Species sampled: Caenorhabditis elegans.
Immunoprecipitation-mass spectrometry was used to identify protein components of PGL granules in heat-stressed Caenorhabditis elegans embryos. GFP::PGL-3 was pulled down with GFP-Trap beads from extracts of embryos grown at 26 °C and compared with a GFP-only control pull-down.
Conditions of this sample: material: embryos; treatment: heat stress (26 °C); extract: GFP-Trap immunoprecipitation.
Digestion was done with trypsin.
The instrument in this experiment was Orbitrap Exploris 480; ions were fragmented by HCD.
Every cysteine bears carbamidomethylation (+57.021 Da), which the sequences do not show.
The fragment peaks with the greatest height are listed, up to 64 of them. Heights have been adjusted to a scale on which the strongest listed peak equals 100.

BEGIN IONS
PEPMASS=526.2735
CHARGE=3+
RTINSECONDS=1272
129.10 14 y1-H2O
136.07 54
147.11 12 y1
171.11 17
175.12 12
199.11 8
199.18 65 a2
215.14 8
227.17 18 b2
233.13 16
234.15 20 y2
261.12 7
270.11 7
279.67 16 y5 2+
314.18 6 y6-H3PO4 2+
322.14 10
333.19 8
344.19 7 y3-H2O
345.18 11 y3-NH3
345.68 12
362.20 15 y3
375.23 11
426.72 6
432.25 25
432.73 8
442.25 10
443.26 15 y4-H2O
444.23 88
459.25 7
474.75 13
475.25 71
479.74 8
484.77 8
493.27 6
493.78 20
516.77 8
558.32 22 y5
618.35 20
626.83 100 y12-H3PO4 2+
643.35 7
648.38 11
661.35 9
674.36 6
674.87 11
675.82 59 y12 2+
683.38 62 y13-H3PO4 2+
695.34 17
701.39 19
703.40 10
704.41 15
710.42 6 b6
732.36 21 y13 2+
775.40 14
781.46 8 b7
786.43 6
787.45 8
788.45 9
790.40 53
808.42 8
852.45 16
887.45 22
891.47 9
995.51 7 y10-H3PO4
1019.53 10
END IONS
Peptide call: LLTRPEAAS[Phospho]PVQSK
Estimated confidence: 0.99
PTMs: phosphorylation on S9
Formula: C65H114N19O24P
Theoretical neutral mass: 1575.8022 Da
Error: -2.2 ppm
Intensity explained: 40%
Bonds covered: 8 of 13
Protein: CCR4-NOT transcription complex subunit let-711 (let-711, Q20937)
Precursor neutral mass: 1575.799 Da